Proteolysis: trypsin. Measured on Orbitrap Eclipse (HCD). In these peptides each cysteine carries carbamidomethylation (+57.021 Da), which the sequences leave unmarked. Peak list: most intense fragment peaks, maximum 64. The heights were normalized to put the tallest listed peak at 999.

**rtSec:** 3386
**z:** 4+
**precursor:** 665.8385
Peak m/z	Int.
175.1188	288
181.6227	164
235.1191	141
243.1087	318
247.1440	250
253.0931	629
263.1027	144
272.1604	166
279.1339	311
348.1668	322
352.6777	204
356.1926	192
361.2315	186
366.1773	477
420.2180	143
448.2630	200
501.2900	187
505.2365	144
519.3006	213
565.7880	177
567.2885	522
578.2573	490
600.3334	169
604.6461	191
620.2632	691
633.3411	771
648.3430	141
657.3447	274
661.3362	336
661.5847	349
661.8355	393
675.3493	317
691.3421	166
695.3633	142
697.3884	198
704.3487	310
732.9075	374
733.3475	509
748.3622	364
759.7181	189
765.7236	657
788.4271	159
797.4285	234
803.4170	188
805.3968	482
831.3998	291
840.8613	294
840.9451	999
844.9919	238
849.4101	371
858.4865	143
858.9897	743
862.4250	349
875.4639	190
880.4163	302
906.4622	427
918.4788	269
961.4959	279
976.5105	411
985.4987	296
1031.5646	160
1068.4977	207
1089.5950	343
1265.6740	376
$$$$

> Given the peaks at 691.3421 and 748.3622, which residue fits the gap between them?
The residue matching the gap of 57.0201 is glycine (G), residue mass 57.0215.

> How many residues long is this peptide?
Residue count: 24.

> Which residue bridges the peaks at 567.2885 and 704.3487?
Subtraction gives 137.0602, which matches the residue mass of histidine (H) (137.0589).

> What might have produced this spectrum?
HDIPDLGTMSEAKPHLITHGFTSR
Match confidence: confident

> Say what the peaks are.
175.1188 [y1+], 235.1191 [internal PH], 253.0931 [b2+], 272.1604 [internal LGT], 348.1668 [b3-H2O+], 352.6777 [y6++], 366.1773 [b3+], 567.2885 [y5+], 578.2573 [b5+], 604.6461 [y16+++], 633.3411 [y11++], 661.3362 [precursor-H2O++++], 661.5847 [precursor-NH3++++], 661.8355 [precursor-NH3++++ iso1], 691.3421 [b6+], 697.3884 [y12++], 704.3487 [y6+], 732.9075 [y13++], 748.3622 [b7+], 765.7236 [y21+++], 788.4271 [y14-H2O++], 797.4285 [y14++], 803.4170 [y22+++], 805.3968 [y7+], 831.3998 [b8-H2O+], 840.9451 [y15++], 849.4101 [b8+], 906.4622 [y16++], 918.4788 [y8+], 985.4987 [y18++], 1031.5646 [y9+], 1265.6740 [y11+]

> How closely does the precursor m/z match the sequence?
theoretical_mz=665.8367; error=+2.7 ppm.

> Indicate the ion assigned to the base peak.
The signal at m/z 840.9451 corresponds to y15++, namely the last 15 residues (SEAKPHLITHGFTSR), charge 2+.